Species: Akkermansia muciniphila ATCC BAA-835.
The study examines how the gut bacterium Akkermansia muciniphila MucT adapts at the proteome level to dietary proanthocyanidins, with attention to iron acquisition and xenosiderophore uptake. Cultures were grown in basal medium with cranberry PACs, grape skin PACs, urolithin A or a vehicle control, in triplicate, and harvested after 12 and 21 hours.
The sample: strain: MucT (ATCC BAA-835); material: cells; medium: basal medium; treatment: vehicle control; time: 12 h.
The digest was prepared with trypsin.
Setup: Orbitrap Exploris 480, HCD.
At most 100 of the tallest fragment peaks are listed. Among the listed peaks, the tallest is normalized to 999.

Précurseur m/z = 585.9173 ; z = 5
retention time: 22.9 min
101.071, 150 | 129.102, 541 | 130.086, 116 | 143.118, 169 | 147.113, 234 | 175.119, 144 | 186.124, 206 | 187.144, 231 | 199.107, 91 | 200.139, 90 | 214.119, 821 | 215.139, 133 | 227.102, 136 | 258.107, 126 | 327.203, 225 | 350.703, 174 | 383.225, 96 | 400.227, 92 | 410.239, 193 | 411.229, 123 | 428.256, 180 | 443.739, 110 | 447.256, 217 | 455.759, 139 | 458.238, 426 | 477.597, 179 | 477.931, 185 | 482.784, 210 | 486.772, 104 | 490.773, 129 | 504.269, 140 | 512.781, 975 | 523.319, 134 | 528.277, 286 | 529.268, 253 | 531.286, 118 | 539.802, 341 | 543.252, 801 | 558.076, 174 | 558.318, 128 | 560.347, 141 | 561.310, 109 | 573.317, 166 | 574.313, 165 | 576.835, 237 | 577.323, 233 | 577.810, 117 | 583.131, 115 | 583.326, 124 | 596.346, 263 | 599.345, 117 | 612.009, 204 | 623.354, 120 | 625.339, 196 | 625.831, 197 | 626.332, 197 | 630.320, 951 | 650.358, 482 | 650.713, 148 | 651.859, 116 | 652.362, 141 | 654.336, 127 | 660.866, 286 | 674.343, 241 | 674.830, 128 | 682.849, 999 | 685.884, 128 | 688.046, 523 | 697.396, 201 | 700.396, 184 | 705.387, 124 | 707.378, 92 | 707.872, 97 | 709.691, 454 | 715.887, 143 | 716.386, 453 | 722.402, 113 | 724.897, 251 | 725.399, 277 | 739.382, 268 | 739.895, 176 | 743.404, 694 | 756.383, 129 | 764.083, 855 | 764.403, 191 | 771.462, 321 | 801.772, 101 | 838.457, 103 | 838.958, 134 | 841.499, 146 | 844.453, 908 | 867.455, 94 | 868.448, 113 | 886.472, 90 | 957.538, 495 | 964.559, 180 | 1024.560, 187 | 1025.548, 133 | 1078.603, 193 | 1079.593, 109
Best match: KAVRPTEQNPEGGIQEINGPIHISNVK
Certainty: confident
Backbone bonds with an ion: 17 of 26 | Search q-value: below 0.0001 | Order not fixed by the main ion series: K1-A2, V3-T6, E7-Q8, G19-I21, S24-V26
Peak annotations: 147.113 = y1 | 447.256 = y4 | 560.347 = y5 | 697.396 = y6 | 964.559 = y9 | 482.784 = y9++ | 1078.603 = y10 | 539.802 = y10++ | 596.346 = y11++ | 660.866 = y12++ | 724.897 = y13++ | 838.457 = y16++ | 200.139 = b2 | 327.203 = b6++ | 455.759 = b8++ | 1024.560 = b9 | 512.781 = b9++ | 561.310 = b10++ | 625.831 = b11++ | 654.336 = b12++ | 682.849 = b13++ | 739.382 = b14++ | 129.102 = y1-H2O | 130.086 = y1-NH3 | 531.286 = y10-NH3++ | 651.859 = y12-H2O++ | 652.362 = y12-NH3++ | 715.887 = y13-H2O++ | 716.386 = y13-NH3++ | 504.269 = b9-NH3++ | 674.343 = b13-NH3++ | 101.071 = imm(Q) | 626.332 = b11++ 13C | 725.399 = y13++ 13C | 838.958 = y16++ 13C
Probably mixed in: VNLTITAGPER (2+), giving 175.119 = y1 | 214.119 = b2 | 458.238 = y4 | 529.268 = y5 | 630.320 = y6 | 743.404 = y7 | 844.453 = y8 | 957.538 = y9